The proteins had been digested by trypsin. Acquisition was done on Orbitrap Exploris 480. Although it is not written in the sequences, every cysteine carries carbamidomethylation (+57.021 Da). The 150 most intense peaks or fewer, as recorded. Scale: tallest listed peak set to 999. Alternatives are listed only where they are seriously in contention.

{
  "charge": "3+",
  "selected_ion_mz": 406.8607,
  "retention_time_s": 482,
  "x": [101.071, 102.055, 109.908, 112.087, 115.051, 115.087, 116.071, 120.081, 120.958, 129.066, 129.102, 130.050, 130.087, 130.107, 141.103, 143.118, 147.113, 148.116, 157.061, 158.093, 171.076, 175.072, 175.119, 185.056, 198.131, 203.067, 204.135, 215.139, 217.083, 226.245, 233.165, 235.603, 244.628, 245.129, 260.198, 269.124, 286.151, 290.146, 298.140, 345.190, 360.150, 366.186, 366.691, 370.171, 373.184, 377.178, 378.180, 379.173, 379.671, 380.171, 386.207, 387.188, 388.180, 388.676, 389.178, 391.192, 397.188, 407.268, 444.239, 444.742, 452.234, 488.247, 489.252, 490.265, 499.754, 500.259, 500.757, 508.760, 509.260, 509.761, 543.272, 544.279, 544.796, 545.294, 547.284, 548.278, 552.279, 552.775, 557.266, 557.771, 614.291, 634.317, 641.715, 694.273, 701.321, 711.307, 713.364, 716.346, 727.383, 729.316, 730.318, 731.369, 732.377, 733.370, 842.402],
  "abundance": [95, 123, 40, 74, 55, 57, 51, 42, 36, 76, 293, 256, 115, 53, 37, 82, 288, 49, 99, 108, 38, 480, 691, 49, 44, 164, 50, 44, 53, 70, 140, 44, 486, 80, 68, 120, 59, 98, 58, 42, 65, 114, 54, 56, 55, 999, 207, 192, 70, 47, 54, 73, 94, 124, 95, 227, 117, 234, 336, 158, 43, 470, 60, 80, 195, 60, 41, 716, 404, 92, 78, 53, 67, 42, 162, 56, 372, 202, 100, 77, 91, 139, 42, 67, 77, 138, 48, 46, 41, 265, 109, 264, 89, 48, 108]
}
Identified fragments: y1 +R (175.119); y2 +D (290.146); y3 +S (377.178); y4 +I (490.265); y5 +G (547.284); y6 +S (634.317); y7 +P (731.369); y7^2 (366.186); y8^2 +R (444.239); y9^2 +E (508.760); y10^2 +S (552.279); b2 +DS (203.067); b7 (729.316); b8 +I (842.402); y1-NH3 (158.093); y3-NH3 (360.150); y7-H2O (713.364); y9-H2O^2 (499.754); y10-H2O^2 (543.272); b2-H2O (185.056); b4-H2O^2 (235.603); b7-H2O (711.307); a2 (175.072); a7 (701.321); int SE (217.083); int ER (286.151); int SER (373.184); immonium E (102.055); immonium R-NH3 (112.087); y7^2 iso1 (366.691); y3 iso1 (378.180); y8^2 iso1 (444.742); y9-H2O^2 iso1 (500.259); y9-H2O^2 iso2 (500.757); y9^2 iso1 (509.260); y9^2 iso2 (509.761); b7 iso1 (730.318); y7 iso1 (732.377)
Proposed peptide: DSERPSGISDR (prob. 0.99)
Chemical formula: C47H79N17O21 | Theoretical neutral mass: 1217.5636 Da | Error: -2.8 ppm | Intensity explained: 56% | Cleavages seen: 10 of 10 | Measured neutral mass: 1217.560 Da | Order not fixed by the main ion series: none